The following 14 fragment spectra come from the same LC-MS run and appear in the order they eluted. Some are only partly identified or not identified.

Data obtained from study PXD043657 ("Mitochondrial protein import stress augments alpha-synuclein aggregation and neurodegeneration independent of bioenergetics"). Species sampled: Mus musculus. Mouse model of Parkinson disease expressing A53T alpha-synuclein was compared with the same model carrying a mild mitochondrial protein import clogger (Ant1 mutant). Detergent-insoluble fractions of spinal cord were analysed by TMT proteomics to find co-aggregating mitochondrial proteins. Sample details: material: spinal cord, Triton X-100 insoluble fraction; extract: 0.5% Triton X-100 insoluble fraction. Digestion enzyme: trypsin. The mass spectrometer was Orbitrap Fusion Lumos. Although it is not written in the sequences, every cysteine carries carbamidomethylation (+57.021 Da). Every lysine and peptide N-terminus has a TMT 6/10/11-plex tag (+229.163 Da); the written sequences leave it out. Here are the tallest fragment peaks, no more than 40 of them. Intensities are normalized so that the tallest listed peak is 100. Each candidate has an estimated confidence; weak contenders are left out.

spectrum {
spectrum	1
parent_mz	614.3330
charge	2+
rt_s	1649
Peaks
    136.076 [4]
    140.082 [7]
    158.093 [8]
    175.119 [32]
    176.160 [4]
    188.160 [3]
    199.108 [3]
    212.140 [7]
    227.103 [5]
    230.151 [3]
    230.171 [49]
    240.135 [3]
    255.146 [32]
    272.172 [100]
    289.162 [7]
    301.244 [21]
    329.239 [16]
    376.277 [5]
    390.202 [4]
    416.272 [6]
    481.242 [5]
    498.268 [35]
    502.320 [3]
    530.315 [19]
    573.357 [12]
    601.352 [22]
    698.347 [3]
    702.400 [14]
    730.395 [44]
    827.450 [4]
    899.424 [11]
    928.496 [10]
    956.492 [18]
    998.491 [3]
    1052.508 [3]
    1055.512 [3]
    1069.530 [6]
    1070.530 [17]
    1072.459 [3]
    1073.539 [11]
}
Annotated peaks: 272.172 y2 | 230.171 intact tag | 730.395 b5 | 498.268 y4 | 175.119 y1 | 255.146 y2-NH3 | 601.352 b4 | 301.244 a1 | 530.315 b3 | 956.492 b7 | 329.239 b1 | 702.400 a5 | 573.357 a4 | 899.424 y8 | 928.496 a7 | 158.093 y1-NH3 | 416.272 b2 | 227.103 EP internal | 481.242 y4-NH3 | 827.450 b6 | 502.320 a3 | 199.108 EP-CO internal | 698.347 y6
Ranked matches:
1. VSNAEPEPR, 99%
PTMs: only the fixed ones | Molecular formula: C49[13C]4H87N14[15N]O18

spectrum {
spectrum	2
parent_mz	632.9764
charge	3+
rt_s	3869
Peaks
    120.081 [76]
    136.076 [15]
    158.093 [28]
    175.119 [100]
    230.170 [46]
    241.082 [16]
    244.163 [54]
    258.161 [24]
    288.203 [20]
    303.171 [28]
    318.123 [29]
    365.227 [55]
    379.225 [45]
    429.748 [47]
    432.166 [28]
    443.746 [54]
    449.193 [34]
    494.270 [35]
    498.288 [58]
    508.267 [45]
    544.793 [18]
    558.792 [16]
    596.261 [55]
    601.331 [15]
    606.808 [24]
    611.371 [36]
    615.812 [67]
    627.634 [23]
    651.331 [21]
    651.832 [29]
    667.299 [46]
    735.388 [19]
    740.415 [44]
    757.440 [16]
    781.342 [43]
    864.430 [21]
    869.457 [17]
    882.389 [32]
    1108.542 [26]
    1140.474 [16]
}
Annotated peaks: 175.119 y1 | 120.081 imm(F) | 615.812 b8^2 | 498.288 b2-NH3 | 596.261 y4 | 443.746 b5^2 | 230.170 intact tag | 667.299 y5 | 379.225 b4^2 | 508.267 b6^2 | 740.415 b4-NH3 | 781.342 y6 | 611.371 b3-NH3 | 449.193 y3 | 882.389 y7 | 651.832 b9^2 isotope | 318.123 y2-NH3 | 432.166 y3-NH3 | 158.093 y1-NH3 | 606.808 b8-H2O^2 | 258.161 b2^2 | 651.331 b9^2 | 869.457 b5-NH3 | 1140.474 y9 | 757.440 b4 | 558.792 b7^2
Ranked matches:
1. RELEEETNAFNCR, 99%
PTMs: only the fixed ones | Molecular formula: C75[13C]4H126N23[15N]O28S

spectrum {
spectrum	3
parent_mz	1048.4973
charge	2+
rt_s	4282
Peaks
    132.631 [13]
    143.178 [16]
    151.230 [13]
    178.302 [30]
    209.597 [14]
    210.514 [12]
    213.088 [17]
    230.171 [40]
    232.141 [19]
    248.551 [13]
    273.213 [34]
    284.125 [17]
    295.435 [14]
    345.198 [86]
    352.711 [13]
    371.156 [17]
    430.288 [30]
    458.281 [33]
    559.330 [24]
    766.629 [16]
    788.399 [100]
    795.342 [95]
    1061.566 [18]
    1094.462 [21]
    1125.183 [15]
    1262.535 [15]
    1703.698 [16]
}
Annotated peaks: 788.399 b6 | 795.342 y8 | 345.198 b1 | 230.171 intact tag | 458.281 b2 | 430.288 a2 | 559.330 b3 | 1094.462 y11 | 232.141 y2 | 284.125 PDA internal | 371.156 SPDA internal | 213.088 PD internal
Ranked matches:
1. DLTGGDLTSPDASASSCGR, 90%
PTMs: only the fixed ones | Molecular formula: C80[13C]4H139N24[15N]O35S

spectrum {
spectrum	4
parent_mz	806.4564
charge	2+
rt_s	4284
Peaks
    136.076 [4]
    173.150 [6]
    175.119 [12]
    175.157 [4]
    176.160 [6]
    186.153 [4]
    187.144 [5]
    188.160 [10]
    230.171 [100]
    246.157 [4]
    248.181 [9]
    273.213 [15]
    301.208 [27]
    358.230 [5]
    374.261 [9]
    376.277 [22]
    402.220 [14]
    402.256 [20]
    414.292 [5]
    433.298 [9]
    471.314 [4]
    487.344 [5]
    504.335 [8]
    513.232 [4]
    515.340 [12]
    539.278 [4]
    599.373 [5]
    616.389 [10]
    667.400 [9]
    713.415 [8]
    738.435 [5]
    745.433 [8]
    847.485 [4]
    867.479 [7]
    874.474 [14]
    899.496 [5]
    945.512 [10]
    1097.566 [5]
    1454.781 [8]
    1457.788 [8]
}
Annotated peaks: 230.171 intact tag | 301.208 b1 | 376.277 y1 | 402.256 b2 | 273.213 a1 | 874.474 b6 | 515.340 b3 | 616.389 b4 | 945.512 b7 | 374.261 a2 | 667.400 y3 | 504.335 y2 | 745.433 b5 | 867.479 y5 | 487.344 a3 | 738.435 y4 | 1097.566 y7 | 136.076 imm(Y)
Ranked matches:
1. ATITEEAYQK, 99%
PTMs: only the fixed ones | Molecular formula: C66[13C]8H120N14[15N]2O23

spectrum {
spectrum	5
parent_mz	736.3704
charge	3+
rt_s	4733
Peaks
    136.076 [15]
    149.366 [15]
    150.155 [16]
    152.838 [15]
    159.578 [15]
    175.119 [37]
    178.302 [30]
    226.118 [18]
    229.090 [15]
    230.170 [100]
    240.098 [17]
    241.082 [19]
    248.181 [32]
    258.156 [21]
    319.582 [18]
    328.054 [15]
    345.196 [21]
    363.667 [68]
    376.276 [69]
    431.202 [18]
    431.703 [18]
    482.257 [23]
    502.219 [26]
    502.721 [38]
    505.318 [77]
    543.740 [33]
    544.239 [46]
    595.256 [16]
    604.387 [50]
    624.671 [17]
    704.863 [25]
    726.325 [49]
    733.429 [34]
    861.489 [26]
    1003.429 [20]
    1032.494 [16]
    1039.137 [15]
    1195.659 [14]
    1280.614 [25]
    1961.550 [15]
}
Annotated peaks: 230.170 intact tag | 505.318 y2 | 376.276 y1 | 363.667 b4^2 | 604.387 y3 | 726.325 b4 | 733.429 y4 | 543.740 b7-H2O^2 | 502.219 b6^2 | 861.489 y5 | 482.257 b2 | 345.196 b1 | 1003.429 b6 | 136.076 imm(Y)
Ranked matches:
1. DHEDYNTELQEVEK, 99%
PTMs: only the fixed ones | Molecular formula: C89[13C]8H149N21[15N]2O35

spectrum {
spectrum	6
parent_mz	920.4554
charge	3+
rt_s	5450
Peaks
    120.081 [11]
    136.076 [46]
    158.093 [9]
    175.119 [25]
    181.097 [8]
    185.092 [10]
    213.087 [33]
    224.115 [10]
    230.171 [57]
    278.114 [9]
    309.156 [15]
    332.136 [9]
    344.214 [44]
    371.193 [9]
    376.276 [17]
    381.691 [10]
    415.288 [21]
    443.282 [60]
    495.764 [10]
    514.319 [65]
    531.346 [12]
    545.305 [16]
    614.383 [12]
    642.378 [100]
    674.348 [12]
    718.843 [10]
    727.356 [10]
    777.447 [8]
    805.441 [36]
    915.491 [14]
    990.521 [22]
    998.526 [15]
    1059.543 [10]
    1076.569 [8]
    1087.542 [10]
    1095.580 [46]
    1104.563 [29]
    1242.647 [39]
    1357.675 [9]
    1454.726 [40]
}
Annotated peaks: 642.378 b4 | 514.319 b3 | 443.282 b2 | 230.171 intact tag | 1095.580 y9-CH4SO | 136.076 imm(Y) | 344.214 b1 | 1454.726 y12-CH4SO | 1242.647 y10-CH4SO | 805.441 b5 | 213.087 PD internal | 1104.563 b8 | 175.119 y1 | 990.521 b7 | 415.288 a2 | 545.305 y4 | 998.526 y8-CH4SO | 915.491 y7 | 614.383 a4 | 674.348 y5 | 120.081 imm(F) | 718.843 b11-NH3^2 | 727.356 b11^2 | 1087.542 b8-NH3 | 185.092 PD-CO internal | 278.114 YN internal | 371.193 QIE internal | 1357.675 y11-CH4SO | 158.093 y1-NH3 | 777.447 a5 | 1076.569 a8
Ranked matches:
1. NVAQYNANHPDFPM[Oxidation]QIEQLER, 99%
PTMs: oxidation on M14 | Molecular formula: C117[13C]4H184N33[15N]O38S

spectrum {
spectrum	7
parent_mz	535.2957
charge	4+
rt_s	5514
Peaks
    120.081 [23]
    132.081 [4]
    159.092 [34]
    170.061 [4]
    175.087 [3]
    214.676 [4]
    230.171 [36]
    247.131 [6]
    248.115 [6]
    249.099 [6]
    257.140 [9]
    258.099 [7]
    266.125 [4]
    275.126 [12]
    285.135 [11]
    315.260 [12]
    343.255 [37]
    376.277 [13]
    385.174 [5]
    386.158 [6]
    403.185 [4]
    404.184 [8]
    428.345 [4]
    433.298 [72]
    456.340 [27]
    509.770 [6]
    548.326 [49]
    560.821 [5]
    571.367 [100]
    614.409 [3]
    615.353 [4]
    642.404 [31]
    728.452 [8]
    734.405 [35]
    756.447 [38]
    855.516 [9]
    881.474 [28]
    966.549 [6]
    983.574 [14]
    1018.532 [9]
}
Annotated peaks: 571.367 b3 | 433.298 y2 | 548.326 y3 | 756.447 b5 | 343.255 b1 | 230.171 intact tag | 734.405 y4 | 159.092 imm(W) | 642.404 b4 | 881.474 y5 | 456.340 b2 | 120.081 imm(F) | 983.574 b7 | 376.277 y1 | 315.260 a1 | 275.126 HH internal | 285.135 HF internal | 1018.532 y6 | 257.140 HF-CO internal | 855.516 b6 | 728.452 a5 | 509.770 y6^2 | 247.131 HH-CO internal | 966.549 b7-NH3 | 560.821 b8^2 | 428.345 a2 | 403.185 QHH internal | 266.125 QH internal | 614.409 a4
Ranked matches:
1. LIDANVQHHFWDGK, 99%
PTMs: only the fixed ones | Molecular formula: C93[13C]8H150N24[15N]2O25

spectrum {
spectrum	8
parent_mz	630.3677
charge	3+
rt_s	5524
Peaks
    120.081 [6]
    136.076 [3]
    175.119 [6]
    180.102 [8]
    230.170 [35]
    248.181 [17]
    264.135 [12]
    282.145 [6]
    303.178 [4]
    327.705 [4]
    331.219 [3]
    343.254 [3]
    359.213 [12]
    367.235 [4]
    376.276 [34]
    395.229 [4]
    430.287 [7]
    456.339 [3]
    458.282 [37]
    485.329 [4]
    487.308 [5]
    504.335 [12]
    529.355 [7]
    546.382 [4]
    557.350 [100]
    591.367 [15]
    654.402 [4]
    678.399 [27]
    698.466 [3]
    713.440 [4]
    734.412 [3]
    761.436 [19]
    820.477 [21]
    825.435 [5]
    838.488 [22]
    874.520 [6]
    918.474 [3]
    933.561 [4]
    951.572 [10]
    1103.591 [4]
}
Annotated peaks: 557.350 b3 | 458.282 b2 | 230.170 intact tag | 376.276 y1 | 678.399 y4 | 838.488 b6 | 820.477 b6-H2O | 761.436 y5-CH4SO | 591.367 y3 | 359.213 b1 | 504.335 y2 | 264.135 PPS-H2O internal | 951.572 b7 | 529.355 a3 | 430.287 a2 | 874.520 y6-CH4SO | 282.145 PPS internal | 487.308 y2-NH3 | 825.435 y5 | 654.402 b4 | 395.229 PPSI internal | 933.561 b7-H2O | 331.219 a1
Ranked matches:
1. EVVPPSIIM[Oxidation]SSQK, 99%
PTMs: oxidation on M9 | Molecular formula: C78[13C]8H147N17[15N]2O25S

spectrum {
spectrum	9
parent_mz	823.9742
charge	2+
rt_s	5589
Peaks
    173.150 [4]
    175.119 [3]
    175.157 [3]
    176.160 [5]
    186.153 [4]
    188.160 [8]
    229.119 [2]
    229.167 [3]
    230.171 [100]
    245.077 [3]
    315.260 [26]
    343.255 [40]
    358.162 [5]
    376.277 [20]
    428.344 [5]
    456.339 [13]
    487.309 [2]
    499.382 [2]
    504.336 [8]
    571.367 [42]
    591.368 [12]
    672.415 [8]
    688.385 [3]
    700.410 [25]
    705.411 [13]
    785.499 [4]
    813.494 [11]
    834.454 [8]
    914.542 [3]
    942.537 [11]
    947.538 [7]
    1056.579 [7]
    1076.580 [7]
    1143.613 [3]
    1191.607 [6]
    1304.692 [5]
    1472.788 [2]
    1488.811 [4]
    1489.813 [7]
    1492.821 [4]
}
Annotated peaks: 230.171 intact tag | 571.367 b3 | 343.255 b1 | 315.260 a1 | 700.410 b4 | 376.277 y1 | 705.411 y4 | 456.339 b2 | 591.368 y3 | 942.537 b6 | 813.494 b5 | 672.415 a4 | 834.454 y5 | 504.336 y2 | 1076.580 y7 | 947.538 y6 | 1056.579 b7 | 1191.607 y8 | 1304.692 y9 | 358.162 IDE internal | 428.344 a2 | 785.499 a5 | 914.542 a6 | 688.385 y4-NH3 | 1143.613 b8 | 245.077 DE internal | 487.309 y2-NH3 | 229.119 ID internal
Ranked matches:
1. LIDELENSQK, 99%
PTMs: only the fixed ones | Molecular formula: C66[13C]8H125N15[15N]2O24

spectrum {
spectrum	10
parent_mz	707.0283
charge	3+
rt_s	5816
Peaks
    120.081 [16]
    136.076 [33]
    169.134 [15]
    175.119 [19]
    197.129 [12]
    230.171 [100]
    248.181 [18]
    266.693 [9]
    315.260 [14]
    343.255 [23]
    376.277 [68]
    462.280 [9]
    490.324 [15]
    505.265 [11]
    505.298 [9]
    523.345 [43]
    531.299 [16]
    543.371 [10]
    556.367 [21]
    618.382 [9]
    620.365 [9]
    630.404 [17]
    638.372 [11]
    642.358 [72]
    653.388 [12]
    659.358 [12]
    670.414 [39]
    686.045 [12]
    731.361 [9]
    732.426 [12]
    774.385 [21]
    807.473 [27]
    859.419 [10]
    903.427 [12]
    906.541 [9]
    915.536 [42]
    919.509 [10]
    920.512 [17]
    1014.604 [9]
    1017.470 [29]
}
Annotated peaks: 230.171 intact tag | 376.277 y1 | 136.076 imm(Y) | 556.367 y3-CH4SO | 120.081 imm(F) | 732.426 b4 | 620.365 y3 | 505.298 b2 | 618.382 b3
Ranked matches:
1. QFLNAESAYMDPM[Oxidation]K, 80%
2. QFLNAESAYM[Oxidation]DPMK, 5%
The doubt is over which residue is modified.
Probably co-isolated: LVTSIGDVVNHDPVVGDR (3+), giving 175.119 y1 | 543.371 b3 | 630.404 b4 | 642.358 y6 | 915.536 b7 | 1014.604 b8

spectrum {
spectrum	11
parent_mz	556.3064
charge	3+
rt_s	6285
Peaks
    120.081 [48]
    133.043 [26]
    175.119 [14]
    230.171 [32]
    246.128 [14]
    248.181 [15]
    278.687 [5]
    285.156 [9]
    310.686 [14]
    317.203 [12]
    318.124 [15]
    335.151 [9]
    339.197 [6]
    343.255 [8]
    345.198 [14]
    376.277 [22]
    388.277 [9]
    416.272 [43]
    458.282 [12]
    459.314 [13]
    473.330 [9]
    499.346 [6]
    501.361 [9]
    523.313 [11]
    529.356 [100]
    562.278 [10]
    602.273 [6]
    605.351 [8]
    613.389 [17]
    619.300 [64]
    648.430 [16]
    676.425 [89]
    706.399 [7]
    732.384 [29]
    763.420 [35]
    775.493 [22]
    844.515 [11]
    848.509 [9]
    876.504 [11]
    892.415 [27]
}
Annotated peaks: 529.356 b3 | 676.425 b4 | 619.300 y5 | 120.081 imm(F) | 416.272 b2 | 230.171 intact tag | 732.384 y6 | 892.415 y7 | 133.043 imm(C(cam)) | 775.493 b5 | 648.430 a4 | 318.124 y2-NH3 | 175.119 y1 | 317.203 b1 | 562.278 y4 | 388.277 a2 | 335.151 y2 | 501.361 a3 | 285.156 LGN internal | 602.273 y5-NH3
Ranked matches:
1. SVLFVCLGNICR, 99%
PTMs: only the fixed ones | Molecular formula: C70[13C]4H124N19[15N]O19S2

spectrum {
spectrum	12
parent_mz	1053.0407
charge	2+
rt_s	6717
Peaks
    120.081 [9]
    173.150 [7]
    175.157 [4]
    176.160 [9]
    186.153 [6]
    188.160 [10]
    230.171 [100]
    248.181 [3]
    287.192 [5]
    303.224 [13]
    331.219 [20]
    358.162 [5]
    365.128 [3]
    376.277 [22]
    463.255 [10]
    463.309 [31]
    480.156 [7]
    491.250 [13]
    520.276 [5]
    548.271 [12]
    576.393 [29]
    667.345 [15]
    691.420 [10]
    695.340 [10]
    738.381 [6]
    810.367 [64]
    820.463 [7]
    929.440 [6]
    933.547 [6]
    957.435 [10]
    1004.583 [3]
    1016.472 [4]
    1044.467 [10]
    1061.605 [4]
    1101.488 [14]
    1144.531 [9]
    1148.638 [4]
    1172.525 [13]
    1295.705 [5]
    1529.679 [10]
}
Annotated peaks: 230.171 intact tag | 810.367 b5 | 463.309 y2 | 576.393 y3 | 376.277 y1 | 331.219 b1 | 667.345 a4 | 1101.488 b8 | 303.224 a1 | 491.250 b2 | 1172.525 b9 | 548.271 b3 | 1529.679 b12 | 1044.467 b7 | 691.420 y4 | 695.340 b4 | 957.435 b6 | 463.255 a2 | 120.081 imm(F) | 1144.531 a9 | 820.463 y5 | 480.156 CGFD internal | 933.547 y6 | 929.440 a6 | 520.276 a3 | 1295.705 y10 | 358.162 LED internal | 1061.605 y8 | 1016.472 a7 | 1148.638 y9 | 365.128 CGF internal | 1004.583 y7
Ranked matches:
1. TCGFDFSGALEDISK, 99%
PTMs: only the fixed ones | Molecular formula: C87[13C]8H147N19[15N]2O30S

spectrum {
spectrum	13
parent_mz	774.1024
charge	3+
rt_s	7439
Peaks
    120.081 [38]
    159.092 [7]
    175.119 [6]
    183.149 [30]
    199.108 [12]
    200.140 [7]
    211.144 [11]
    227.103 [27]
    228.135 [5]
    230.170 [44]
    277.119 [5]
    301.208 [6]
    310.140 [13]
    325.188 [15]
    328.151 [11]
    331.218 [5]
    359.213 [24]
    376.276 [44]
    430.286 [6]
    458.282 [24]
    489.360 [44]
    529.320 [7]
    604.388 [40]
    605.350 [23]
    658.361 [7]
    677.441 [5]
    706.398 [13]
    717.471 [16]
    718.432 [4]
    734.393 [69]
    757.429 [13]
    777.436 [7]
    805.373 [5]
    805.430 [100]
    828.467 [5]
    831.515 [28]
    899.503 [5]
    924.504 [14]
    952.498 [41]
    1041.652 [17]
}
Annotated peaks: 805.430 b5 | 734.393 b4 | 489.360 y2 | 376.276 y1 | 230.170 intact tag | 952.498 b6 | 604.388 y3 | 120.081 imm(F) | 183.149 PI-CO internal | 831.515 y5 | 227.103 PE internal | 458.282 b2 | 359.213 b1 | 605.350 b3 | 1041.652 y7 | 717.471 y4 | 325.188 PIN internal | 924.504 a6 | 706.398 a4 | 310.140 PET-H2O internal | 199.108 TP internal | 328.151 PET internal | 211.144 PI internal | 777.436 a5 | 200.140 IN-CO internal | 430.286 a2 | 331.218 a1 | 277.119 FE internal | 228.135 IN internal
Ranked matches:
1. EVFEAFPETPINIDIK, 99%
PTMs: only the fixed ones | Molecular formula: C103[13C]8H172N20[15N]2O31

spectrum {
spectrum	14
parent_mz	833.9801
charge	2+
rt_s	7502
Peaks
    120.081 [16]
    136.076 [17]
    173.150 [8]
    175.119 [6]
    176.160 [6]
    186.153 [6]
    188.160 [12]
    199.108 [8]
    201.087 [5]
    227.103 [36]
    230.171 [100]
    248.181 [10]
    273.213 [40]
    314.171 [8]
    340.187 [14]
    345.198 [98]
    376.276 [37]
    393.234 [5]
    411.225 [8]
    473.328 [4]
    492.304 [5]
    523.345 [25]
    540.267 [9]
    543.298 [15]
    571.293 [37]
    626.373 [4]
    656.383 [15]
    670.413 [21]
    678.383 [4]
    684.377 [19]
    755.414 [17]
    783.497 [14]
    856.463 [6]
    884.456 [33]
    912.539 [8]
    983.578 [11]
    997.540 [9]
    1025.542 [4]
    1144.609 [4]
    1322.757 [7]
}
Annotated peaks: 230.171 intact tag | 345.198 b1 | 376.276 y1 | 571.293 b3 | 227.103 PE internal | 884.456 b6 | 523.345 y2 | 670.413 y3 | 684.377 b4 | 755.414 b5 | 120.081 imm(F) | 543.298 a3 | 656.383 a4 | 783.497 y4 | 340.187 PEI internal | 983.578 y6 | 997.540 b7 | 540.267 PEIAE internal | 912.539 y5 | 411.225 PEIA internal | 314.171 EIA internal | 199.108 PE-CO internal | 1322.757 y9 | 856.463 a6 | 201.087 AE internal | 1144.609 b8
Ranked matches:
1. DPEIAELFFK, 99%
PTMs: only the fixed ones | Molecular formula: C74[13C]8H125N13[15N]2O21